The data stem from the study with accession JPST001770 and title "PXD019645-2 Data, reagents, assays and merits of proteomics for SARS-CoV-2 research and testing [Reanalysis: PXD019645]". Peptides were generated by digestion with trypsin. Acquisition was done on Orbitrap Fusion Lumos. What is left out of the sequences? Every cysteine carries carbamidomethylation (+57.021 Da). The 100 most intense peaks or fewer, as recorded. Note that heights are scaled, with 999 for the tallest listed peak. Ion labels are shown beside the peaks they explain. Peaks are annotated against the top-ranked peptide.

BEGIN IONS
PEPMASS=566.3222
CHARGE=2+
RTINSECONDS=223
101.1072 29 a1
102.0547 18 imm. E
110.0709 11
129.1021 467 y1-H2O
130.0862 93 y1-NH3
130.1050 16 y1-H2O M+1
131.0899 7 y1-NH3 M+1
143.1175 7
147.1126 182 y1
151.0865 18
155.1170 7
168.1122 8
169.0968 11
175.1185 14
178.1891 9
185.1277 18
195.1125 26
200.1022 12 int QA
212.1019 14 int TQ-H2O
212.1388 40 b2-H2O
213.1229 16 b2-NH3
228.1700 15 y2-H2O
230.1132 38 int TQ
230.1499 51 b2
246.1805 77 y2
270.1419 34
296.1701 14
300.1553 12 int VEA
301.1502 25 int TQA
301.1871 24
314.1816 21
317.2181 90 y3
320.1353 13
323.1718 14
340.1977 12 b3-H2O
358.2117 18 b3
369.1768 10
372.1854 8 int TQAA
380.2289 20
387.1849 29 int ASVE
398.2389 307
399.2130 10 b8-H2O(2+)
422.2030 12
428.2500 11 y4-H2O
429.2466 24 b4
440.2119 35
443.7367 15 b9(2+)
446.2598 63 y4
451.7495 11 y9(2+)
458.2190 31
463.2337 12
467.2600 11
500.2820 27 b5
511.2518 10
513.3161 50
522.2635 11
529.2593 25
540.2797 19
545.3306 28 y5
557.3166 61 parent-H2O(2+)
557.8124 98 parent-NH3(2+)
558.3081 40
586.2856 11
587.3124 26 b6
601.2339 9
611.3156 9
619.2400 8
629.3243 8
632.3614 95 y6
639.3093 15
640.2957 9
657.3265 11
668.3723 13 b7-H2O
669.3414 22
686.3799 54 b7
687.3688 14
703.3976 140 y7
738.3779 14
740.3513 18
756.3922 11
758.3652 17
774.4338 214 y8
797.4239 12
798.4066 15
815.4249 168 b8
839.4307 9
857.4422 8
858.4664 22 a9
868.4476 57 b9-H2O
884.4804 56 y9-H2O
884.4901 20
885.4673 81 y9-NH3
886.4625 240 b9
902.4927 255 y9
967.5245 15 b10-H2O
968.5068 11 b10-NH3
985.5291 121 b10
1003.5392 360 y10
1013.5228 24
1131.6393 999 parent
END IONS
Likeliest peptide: KTQAASVEAVK
Estimated confidence: secure, 99%
Theoretical neutral mass: 1130.6295 Da
Precursor error: +0.3 ppm
Backbone bonds with an ion: 10 of 10
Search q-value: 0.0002
Order taken from the database: none